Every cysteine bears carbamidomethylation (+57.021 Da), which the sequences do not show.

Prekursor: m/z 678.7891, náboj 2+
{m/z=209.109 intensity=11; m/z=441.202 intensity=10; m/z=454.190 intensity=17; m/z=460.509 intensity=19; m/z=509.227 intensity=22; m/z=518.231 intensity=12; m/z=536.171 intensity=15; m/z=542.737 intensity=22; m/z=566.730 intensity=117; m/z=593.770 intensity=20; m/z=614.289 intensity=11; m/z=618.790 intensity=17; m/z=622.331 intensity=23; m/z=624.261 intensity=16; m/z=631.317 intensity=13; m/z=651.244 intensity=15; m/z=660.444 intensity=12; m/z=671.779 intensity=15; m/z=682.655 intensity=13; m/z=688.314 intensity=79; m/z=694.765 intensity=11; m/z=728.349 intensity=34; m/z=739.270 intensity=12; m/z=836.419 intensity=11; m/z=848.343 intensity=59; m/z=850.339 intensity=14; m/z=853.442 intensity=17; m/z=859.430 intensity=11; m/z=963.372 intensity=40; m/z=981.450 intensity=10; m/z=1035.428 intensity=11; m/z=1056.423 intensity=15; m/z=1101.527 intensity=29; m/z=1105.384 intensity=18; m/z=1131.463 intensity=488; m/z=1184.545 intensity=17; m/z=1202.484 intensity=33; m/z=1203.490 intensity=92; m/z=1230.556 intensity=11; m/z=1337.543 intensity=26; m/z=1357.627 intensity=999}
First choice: GPAPADCPACGQR (fairly confident)
Share of listed intensity explained: 30%
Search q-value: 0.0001
Source protein: LITAF domain-containing protein (PDIGIT_LOCUS13833, A0A9W4USH0)
Position in protein: 110-122
Neutral mass: 1355.564 Da
Residues the ladder does not order: G1-P2, P4-A5, P8-R13
Peak annotations: {"y6+": 688.314, "y7+": 848.343, "y8+": 963.372, "y10+": 1131.463, "y11+": 1202.484, "b6+": 509.227, "b7-H2O+": 651.244}

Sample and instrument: Source organism: Periconia digitata. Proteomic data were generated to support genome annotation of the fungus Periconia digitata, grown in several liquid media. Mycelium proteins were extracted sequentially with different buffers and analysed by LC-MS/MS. Conditions of this sample: strain: Y3 (CNCM I-4278); material: mycelium. Digested with trypsin. What were the spectra measured on? timsTOF Pro.